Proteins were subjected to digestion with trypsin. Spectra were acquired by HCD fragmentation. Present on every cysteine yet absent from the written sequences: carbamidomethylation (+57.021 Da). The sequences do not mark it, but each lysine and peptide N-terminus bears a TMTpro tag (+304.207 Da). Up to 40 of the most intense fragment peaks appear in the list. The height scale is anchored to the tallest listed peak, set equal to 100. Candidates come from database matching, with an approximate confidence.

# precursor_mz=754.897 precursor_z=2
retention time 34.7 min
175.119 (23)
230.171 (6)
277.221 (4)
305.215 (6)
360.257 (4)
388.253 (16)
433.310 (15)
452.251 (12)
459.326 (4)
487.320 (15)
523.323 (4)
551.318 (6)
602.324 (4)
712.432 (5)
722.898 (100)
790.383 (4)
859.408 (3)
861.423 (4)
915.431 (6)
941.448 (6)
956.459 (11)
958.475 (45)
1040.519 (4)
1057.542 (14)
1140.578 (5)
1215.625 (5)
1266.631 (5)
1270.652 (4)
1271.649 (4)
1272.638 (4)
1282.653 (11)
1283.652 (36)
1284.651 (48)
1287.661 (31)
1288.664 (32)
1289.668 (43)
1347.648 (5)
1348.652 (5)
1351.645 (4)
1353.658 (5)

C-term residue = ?
Arginine, i.e. R.

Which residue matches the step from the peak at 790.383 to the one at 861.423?
The spacing comes out at 71.040. That corresponds to alanine (A), residue mass 71.037.

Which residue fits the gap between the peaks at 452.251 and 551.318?
The gap amounts to 99.067; the matching residue is valine (V) at residue mass 99.068.

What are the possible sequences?
M(+15.99)VPAGMGAGLER
Conf.: secure

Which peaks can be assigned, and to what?
175.119: y1
305.215: cleaved tag
452.251: b1
487.320: b2-CH4SO
523.323: a2
551.318: b2
602.324: y6
712.432: b5-CH4SO
722.898: p-CH4SO++
790.383: y8
861.423: y9
941.448: y10-NH3
958.475: y10
1040.519: y11-NH3
1057.542: y11

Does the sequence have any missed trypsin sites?
Missed sites: 0.